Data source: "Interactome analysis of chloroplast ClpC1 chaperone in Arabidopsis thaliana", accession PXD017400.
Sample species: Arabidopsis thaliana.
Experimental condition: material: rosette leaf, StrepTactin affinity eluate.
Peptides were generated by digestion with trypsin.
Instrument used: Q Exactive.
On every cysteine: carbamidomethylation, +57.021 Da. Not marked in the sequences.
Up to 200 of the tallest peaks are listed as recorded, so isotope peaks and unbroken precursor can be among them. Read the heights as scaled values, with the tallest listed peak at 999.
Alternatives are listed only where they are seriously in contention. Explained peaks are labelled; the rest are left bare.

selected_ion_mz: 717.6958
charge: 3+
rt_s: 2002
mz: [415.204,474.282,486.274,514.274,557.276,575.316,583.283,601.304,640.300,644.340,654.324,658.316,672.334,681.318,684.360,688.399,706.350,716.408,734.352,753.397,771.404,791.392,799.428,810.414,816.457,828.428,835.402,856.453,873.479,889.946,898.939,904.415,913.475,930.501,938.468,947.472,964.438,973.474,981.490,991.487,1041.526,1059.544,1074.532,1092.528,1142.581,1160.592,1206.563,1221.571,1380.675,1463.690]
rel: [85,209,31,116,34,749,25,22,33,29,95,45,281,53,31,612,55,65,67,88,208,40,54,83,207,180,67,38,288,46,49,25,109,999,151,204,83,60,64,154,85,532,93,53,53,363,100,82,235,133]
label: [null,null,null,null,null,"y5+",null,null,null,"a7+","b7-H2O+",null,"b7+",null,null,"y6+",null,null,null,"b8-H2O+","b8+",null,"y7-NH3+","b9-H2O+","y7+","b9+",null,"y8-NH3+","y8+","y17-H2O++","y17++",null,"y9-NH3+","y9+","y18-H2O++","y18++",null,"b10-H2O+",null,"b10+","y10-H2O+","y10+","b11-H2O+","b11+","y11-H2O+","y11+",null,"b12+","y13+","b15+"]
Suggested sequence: IGSPPGYVGYTEGGQLTEAVR (99%)
Theoretical neutral mass: 2150.0644 Da | Intensity explained: 83%